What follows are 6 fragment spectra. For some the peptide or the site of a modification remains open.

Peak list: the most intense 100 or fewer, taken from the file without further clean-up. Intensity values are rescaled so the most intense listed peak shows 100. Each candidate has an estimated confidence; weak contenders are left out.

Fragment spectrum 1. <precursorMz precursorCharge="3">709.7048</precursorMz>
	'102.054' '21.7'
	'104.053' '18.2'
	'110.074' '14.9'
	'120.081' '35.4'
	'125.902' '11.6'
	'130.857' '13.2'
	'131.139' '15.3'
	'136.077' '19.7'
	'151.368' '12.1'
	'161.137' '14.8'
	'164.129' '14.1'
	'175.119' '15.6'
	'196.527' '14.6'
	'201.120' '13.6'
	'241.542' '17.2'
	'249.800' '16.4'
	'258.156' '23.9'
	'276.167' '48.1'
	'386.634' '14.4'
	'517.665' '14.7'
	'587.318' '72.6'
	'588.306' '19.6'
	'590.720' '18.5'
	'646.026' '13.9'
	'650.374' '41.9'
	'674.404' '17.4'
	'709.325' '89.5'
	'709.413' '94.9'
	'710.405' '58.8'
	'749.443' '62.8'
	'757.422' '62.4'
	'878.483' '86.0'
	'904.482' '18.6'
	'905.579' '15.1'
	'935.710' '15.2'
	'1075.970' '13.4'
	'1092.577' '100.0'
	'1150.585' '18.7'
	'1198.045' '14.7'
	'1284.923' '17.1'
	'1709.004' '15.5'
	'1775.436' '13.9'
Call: [TMT6plex]-VGTYVEVDMFGLPVDTR
Match probability: 99%
Mods: a TMT 6/10/11-plex tag on the N-terminus; Chemical formula: C93[13C]4H152N21[15N]O29S; Calculated mass: 2126.0921 Da
Matched peaks:
  175.119 y1
  276.167 y2
  587.318 y5
  757.422 y7
  904.482 y8
  650.374 b4
  749.443 b5
  878.483 b6
  1092.577 b8
  258.156 y2-H2O
  102.054 immonium E
  104.053 immonium M
  120.081 immonium F
  136.077 immonium Y
  131.139 reporter ion

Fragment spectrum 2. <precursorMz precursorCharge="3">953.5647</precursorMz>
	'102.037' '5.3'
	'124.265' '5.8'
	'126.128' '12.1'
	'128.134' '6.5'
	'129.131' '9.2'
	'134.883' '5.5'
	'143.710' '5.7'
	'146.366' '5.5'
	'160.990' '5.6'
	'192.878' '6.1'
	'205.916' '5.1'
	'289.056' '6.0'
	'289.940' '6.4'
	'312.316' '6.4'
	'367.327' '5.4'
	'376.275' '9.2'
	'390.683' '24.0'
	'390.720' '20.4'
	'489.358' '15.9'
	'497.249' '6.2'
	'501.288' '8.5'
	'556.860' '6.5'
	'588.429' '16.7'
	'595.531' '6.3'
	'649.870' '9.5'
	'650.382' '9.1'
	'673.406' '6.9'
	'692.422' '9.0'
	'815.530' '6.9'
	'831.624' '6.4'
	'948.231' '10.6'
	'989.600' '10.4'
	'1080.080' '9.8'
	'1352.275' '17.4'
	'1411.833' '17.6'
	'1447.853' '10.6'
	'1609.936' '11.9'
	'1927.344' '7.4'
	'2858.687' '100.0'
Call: [TMT6plex]-NEGNK[TMT6plex]PLSLPTIFC[Propionamide]NIVLK[TMT6plex]
Match probability: 90%
Mods: a TMT 6/10/11-plex tag on the N-terminus, a TMT 6/10/11-plex tag on K5, propionamide on C14 and a TMT 6/10/11-plex tag on K19; Chemical formula: C122[13C]12H223N28[15N]3O34S; Calculated mass: 2857.6708 Da
Matched peaks:
  376.275 y1
  489.358 y2
  588.429 y3
  989.600 y6
  1447.853 y10
  501.288 b5 2+
  649.870 b8 2+
  1411.833 b9
  1609.936 b11
  2858.687 p
  126.128 reporter ion
  128.134 reporter ion
  129.131 reporter ion

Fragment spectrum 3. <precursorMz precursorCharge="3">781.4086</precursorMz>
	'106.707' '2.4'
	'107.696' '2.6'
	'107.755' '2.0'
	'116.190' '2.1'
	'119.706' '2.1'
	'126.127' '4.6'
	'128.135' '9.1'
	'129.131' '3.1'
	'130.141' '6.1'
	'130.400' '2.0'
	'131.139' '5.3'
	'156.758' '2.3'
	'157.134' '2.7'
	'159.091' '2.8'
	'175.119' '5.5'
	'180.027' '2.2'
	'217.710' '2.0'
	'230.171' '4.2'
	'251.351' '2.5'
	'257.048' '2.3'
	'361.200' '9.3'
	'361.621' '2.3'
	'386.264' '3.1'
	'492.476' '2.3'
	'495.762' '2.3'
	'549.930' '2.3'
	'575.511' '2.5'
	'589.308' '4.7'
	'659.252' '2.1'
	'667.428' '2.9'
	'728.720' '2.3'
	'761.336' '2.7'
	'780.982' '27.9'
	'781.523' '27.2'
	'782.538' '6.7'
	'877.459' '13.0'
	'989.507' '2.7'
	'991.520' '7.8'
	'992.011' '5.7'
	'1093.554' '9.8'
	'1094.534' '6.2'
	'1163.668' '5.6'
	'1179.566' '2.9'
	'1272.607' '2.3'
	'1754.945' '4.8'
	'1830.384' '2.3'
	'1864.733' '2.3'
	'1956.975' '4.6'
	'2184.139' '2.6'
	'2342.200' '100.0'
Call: [TMT6plex]-GVPLAQRPDSC[Propionamide]TLDVEWR
Match probability: 90%
Mods: a TMT 6/10/11-plex tag on the N-terminus and propionamide on C11; Chemical formula: C99[13C]4H165N28[15N]O31S; Calculated mass: 2341.2052 Da
Matched peaks:
  175.119 y1
  361.200 y2
  589.308 y4
  1179.566 y9
  1956.975 y16
  386.264 b2
  667.428 b5
  1163.668 b9
  877.459 b14 2+
  991.520 b16 2+
  159.091 immonium W
  230.171 intact tag
  126.127 reporter ion
  128.135 reporter ion
  129.131 reporter ion
  130.141 reporter ion
  131.139 reporter ion

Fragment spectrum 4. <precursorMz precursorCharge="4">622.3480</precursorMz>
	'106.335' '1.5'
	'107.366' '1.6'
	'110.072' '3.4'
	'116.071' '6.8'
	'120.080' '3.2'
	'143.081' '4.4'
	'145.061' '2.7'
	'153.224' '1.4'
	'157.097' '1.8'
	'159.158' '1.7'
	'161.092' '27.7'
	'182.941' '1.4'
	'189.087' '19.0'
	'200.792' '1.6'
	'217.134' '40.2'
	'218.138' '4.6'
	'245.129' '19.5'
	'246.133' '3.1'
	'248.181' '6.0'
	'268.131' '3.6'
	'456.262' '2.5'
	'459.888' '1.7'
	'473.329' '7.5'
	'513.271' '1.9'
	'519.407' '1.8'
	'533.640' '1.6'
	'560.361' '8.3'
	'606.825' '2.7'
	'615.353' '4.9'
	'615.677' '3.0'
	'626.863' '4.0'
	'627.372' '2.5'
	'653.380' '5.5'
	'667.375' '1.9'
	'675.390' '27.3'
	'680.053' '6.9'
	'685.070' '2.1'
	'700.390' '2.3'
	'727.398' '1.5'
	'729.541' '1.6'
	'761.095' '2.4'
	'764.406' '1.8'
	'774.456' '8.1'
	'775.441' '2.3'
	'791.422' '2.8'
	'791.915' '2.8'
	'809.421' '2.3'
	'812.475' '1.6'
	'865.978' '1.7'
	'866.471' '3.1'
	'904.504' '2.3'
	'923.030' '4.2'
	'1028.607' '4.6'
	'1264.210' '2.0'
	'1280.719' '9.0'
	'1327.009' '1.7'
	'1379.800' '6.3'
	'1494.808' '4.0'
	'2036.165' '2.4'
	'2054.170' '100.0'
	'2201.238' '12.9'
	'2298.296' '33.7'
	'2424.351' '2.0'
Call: [TMT6plex]-TSPFPILLSFENHVDSPK[TMT6plex]
Match probability: 90%
Mods: a TMT 6/10/11-plex tag on the N-terminus and a TMT 6/10/11-plex tag on K18; Chemical formula: C110[13C]8H182N24[15N]2O32; Calculated mass: 2485.3623 Da
Matched peaks:
  473.329 y2
  560.361 y3
  675.390 y4
  774.456 y5
  456.262 y6 2+
  110.072 immonium H
  120.080 immonium F

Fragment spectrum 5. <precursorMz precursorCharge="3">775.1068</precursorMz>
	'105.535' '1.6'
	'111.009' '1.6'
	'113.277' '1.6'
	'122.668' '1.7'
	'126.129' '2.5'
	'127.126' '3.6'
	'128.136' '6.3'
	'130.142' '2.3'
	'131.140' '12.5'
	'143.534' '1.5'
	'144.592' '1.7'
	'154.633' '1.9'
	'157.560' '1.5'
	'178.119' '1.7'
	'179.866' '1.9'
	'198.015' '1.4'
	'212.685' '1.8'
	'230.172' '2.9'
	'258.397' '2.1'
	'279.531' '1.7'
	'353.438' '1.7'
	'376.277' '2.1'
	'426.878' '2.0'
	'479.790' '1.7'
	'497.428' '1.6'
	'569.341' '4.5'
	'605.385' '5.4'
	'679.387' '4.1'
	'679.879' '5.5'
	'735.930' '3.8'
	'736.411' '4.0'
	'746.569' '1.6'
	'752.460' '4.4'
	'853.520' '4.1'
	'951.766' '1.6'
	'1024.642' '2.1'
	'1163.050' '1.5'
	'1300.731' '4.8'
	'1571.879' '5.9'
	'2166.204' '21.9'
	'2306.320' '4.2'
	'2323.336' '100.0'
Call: [TMT6plex]-YK[TMT6plex]VC[Propionamide]NYGLTFTQK[TMT6plex]
Match probability: 90%
Mods: a TMT 6/10/11-plex tag on the N-terminus, a TMT 6/10/11-plex tag on K2, propionamide on C4 and a TMT 6/10/11-plex tag on K13; Chemical formula: C99[13C]12H174N21[15N]3O27S; Calculated mass: 2322.3015 Da
Matched peaks:
  376.277 y1
  605.385 y3
  752.460 y4
  853.520 y5
  569.341 b5 2+
  1300.731 b6
  679.387 b7 2+
  735.930 b8 2+
  1571.879 b9
  2323.336 p
  230.172 intact tag
  126.129 reporter ion
  127.126 reporter ion
  128.136 reporter ion
  130.142 reporter ion
  131.140 reporter ion

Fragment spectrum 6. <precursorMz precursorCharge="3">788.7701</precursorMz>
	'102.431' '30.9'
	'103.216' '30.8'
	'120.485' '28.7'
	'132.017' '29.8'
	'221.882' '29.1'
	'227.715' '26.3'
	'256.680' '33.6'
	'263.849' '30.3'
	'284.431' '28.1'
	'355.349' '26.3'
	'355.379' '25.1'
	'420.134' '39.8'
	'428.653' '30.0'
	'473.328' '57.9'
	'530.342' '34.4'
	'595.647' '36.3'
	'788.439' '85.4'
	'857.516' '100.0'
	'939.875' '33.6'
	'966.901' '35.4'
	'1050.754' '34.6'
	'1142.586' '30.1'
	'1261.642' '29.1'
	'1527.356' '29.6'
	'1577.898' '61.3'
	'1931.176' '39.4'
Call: [TMT6plex]-SPITFEVEEFVPC[Propionamide]IPK[TMT6plex]
Match probability: 60%
Matched peaks:
  473.328 y2
  857.516 y5
  1261.642 b9

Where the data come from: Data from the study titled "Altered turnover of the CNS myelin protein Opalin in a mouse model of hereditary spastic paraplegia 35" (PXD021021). The specimen is from Mus musculus. Protease for the digest: trypsin. The experiment used LTQ Orbitrap Velos as its mass spectrometer. Multiply charged fragments may be listed at their singly charged m/z, since the data were charge-deconvoluted.